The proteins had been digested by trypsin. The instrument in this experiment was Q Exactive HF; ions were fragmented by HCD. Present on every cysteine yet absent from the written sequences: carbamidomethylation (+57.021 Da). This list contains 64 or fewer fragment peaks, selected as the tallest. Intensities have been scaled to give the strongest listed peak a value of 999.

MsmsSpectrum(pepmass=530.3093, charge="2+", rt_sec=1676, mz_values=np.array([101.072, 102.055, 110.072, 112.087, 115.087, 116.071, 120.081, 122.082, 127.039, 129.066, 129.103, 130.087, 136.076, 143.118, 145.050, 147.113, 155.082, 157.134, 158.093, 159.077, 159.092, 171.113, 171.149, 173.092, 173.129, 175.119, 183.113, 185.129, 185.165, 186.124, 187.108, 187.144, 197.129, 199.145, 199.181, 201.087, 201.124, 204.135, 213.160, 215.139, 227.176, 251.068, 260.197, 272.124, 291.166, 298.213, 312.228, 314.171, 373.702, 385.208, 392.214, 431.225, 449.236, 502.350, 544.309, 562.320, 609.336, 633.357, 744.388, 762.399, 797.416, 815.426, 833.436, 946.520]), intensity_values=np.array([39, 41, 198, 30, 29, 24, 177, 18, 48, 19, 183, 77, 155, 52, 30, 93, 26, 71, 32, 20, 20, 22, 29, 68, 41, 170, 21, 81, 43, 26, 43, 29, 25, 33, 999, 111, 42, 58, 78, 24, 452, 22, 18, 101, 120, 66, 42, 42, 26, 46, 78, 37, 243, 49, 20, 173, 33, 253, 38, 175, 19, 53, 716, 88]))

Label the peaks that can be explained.
147.113 = y1; 204.135 = y2; 291.166 = y3; 392.214 = y4; 449.236 = y5; 562.320 = y6; 633.357 = y7; 762.399 = y8; 833.436 = y9; 946.520 = y10; 227.176 = b2; 298.213 = b3; 129.103 = y1-H2O; 130.087 = y1-NH3; 186.124 = y2-H2O; 187.108 = y2-NH3; 431.225 = y5-H2O; 544.309 = y6-H2O; 744.388 = y8-H2O; 815.426 = y9-H2O; 199.181 = a2; 143.118 = internal LG-CO; 157.134 = internal LA-CO; 159.077 = internal GT; 171.113 = internal LG; 173.092 = internal AE-CO; 185.129 = internal LA; 201.087 = internal AE; 272.124 = internal AEA; 314.171 = internal LAE; 385.208 = internal LAEA; 102.055 = Imm-E

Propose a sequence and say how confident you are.
LLAEALGTSGK (confidence 0.99)

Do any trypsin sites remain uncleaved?
Zero.

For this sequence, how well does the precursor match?
The calculated m/z equals 530.3059; accordingly, the error equals +6.5 ppm.

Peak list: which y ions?
y1, y2, y3, y4, y5, y6, y7, y8, y9 and y10.

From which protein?
Triticin (B2CGM5, Triticum aestivum), residues 228 to 238 (other genes whose proteins hold it: 5).